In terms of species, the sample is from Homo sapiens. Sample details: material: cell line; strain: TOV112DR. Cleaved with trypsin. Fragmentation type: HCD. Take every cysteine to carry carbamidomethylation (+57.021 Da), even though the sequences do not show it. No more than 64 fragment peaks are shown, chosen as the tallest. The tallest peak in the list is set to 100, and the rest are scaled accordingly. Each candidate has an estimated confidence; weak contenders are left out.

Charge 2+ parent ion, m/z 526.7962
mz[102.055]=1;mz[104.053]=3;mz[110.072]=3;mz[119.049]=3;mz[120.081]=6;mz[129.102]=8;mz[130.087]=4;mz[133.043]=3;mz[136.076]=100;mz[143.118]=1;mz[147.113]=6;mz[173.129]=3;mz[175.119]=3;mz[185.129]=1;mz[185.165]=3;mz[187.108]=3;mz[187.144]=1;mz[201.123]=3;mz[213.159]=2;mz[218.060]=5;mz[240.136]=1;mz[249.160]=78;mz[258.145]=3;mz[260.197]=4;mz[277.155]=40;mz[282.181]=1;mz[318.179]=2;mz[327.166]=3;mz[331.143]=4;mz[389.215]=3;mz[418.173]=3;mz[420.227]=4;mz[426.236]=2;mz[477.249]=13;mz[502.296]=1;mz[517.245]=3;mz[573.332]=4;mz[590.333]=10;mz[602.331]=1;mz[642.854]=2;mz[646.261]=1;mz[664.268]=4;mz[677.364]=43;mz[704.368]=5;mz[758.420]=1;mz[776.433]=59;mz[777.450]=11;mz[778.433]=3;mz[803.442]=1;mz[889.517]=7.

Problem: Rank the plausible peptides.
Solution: YLVSLGCIK, probability 0.99

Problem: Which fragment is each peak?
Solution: immonium Y 136.08 | a2 249.16 | y7 776.43 | y6 677.36 | b2 277.16 | y4 477.25 | y5 590.33 | y1-H2O 129.10 | y8 889.52 | y1 147.11 | internal GC 218.06 | y2 260.20 | internal LGC 331.14 | y3 420.23 | y1-NH3 130.09 | internal SL 201.12 | internal LV-CO 185.17 | internal SLGC 418.17 | internal VS 187.11 | internal SL-CO 173.13 | immonium C(cam) 133.04 | internal SLG 258.15 | internal LV 213.16 | internal SLG-H2O 240.14 | y7-H2O 758.42
Likely co-fragmented peptide: EHGPENIVMAIAGNK, charge 3, m/z 527.27; its peaks: y3 318.18 | y4 389.22 | y5 502.30 | y6 573.33 | b6 664.27 | y8 803.44